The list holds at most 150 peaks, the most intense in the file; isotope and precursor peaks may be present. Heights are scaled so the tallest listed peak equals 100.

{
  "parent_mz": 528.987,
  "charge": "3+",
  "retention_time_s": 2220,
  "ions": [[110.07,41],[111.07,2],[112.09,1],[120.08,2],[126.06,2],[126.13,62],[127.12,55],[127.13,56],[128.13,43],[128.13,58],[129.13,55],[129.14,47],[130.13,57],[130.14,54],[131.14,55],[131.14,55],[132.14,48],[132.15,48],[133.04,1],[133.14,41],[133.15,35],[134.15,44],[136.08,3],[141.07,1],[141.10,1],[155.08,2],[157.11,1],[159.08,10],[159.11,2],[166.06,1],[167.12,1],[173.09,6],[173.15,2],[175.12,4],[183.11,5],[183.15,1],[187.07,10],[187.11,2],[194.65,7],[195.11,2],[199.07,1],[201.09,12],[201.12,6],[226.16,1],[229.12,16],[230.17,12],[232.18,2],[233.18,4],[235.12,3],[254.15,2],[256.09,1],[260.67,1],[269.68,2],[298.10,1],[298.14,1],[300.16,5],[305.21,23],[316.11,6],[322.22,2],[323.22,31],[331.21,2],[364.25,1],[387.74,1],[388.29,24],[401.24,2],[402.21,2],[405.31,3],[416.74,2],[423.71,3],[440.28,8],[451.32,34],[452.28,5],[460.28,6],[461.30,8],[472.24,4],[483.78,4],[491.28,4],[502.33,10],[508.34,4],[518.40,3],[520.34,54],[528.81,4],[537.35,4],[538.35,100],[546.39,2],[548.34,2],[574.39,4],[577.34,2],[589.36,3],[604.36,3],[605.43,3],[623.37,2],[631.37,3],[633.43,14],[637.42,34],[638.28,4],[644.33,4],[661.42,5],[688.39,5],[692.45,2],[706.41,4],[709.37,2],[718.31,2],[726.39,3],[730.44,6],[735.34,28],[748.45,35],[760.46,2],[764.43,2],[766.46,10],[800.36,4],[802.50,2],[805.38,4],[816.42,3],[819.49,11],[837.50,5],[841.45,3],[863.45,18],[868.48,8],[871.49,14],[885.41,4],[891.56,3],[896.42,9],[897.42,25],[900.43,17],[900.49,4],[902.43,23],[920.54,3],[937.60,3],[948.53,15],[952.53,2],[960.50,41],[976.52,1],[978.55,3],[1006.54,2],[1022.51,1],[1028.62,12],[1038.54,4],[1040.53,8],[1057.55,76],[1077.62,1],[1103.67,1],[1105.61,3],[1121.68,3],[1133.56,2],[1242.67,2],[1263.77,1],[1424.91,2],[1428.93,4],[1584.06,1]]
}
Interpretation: SK[TMTpro]LDAEVSK[TMTpro]
Assignment confidence: 99%
PTMs: a TMTpro tag on K2 and a TMTpro tag on K9
Matched intensity: 63%
Bonds covered: 7 of 8
Taxon: Rattus norvegicus
Precursor neutral mass: 1583.939 Da
Order not fixed by the main ion series: S1-K2
Peaks accounted for: 126.13 (tag reporter), 127.12 (tag reporter), 127.13 (tag reporter), 128.13 (tag reporter), 128.13 (tag reporter), 129.13 (tag reporter), 129.14 (tag reporter), 130.13 (tag reporter), 130.14 (tag reporter), 131.14 (tag reporter), 131.14 (tag reporter), 132.14 (tag reporter), 132.15 (tag reporter), 133.14 (tag reporter), 133.15 (tag reporter), 134.15 (tag reporter), 226.16 (y1^2), 260.67 (b2^2), 269.68 (y2^2), 300.16 (internal LDA), 305.21 (cleaved tag), 316.11 (internal DAE), 401.24 (b5-H2O^2), 451.32 (y1), 502.33 (b2-H2O), 520.34 (b2), 538.35 (y2), 605.43 (a3), 633.43 (b3), 637.42 (y3), 661.42 (internal K[TMTpro]LD), 730.44 (b4-H2O), 748.45 (b4), 766.46 (y4), 819.49 (b5), 837.50 (y5), 920.54 (a6), 948.53 (b6), 952.53 (y6)

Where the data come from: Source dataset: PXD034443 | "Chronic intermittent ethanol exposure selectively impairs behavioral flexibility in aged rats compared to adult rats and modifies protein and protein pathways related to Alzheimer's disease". The sample originates from Rattus norvegicus. Conditions of this sample: material: hippocampus; time: young adult (8 weeks old at start); tmt mix: ethanol gavage and water gavage rats; fraction: 21. enzyme=trypsin. MS used: Q Exactive HF.